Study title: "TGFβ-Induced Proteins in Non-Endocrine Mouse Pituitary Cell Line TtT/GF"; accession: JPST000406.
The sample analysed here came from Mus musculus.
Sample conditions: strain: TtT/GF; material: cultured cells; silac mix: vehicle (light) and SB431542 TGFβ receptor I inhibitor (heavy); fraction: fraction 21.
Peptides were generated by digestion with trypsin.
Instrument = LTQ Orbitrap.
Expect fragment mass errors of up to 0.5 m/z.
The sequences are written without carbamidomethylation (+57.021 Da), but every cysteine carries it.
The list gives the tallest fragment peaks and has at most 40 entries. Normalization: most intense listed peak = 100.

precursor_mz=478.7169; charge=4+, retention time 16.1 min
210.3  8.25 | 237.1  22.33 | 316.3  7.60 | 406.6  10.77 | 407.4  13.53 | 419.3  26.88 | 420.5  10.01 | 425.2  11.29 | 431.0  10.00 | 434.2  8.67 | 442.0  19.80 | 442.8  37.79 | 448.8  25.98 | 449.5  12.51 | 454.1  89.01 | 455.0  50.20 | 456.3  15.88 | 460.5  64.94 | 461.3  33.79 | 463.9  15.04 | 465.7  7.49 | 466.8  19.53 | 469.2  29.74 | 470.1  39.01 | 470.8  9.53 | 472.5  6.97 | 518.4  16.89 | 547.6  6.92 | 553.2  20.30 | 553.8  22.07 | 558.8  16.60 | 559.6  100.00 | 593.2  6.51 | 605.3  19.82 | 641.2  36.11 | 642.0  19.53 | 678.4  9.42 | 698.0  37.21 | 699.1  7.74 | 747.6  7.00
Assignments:
  419.3 y3
  210.3 y3²⁺
  518.4 y4
  316.3 y5²⁺
  454.1 y7²⁺
  678.4 y12²⁺
  559.6 y14³⁺
  605.3 y15³⁺
  237.1 b2
  460.5 b8²⁺
  641.2 b11²⁺
  698.0 b12²⁺
  465.7 b12³⁺
  747.6 b13²⁺
  420.5 y3+i
Proposed peptides:
1. VHCCPHGASCDLVHTR[+6.0201], firm, 99%
Molecular formula: C70[13C]6H120N28O24S3; Mass error: -0.5 ppm; Explained intensity: 50%; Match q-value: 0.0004; Protein's organism: Mus musculus; Order not fixed by the main ion series: P5-A8, C10-D11, H14-R16